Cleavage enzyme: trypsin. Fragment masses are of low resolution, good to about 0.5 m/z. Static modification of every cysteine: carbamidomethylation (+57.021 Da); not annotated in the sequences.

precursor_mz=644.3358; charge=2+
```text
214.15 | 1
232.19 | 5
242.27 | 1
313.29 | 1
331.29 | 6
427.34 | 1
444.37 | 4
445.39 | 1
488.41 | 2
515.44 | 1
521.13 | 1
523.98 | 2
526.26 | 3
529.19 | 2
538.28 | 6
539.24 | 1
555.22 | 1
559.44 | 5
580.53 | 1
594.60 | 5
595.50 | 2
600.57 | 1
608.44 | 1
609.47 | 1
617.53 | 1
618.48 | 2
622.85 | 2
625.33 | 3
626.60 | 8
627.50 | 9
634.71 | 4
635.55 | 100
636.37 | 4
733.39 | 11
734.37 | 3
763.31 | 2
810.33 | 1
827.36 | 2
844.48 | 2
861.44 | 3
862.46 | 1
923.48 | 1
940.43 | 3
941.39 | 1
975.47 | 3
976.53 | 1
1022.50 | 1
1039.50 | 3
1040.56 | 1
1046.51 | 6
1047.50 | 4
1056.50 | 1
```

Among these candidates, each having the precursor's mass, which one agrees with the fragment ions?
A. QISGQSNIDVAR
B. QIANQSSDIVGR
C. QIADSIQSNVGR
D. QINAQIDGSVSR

Answer: B, QIANQSSDIVGR. A count of matched b and y ions gives 4 for A, 17 for B, 12 for C and 8 for D.

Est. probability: 0.99
Assigned peaks:
232.19: y2
331.29: y3
444.37: y4
559.44: y5
733.39: y7
861.44: y8
975.47: y9
488.41: y9²⁺
1046.51: y10
538.28: b5-NH3
625.33: b6-NH3
827.36: b8-NH3
940.43: b9-NH3
1039.50: b10-NH3
635.55: parent-H2O²⁺
445.39: y4 iso1
539.24: b5-NH3 iso1
734.37: y7 iso1
862.46: y8 iso1
941.39: b9-NH3 iso1
976.53: y9 iso1
1040.56: b10-NH3 iso1
1047.50: y10 iso1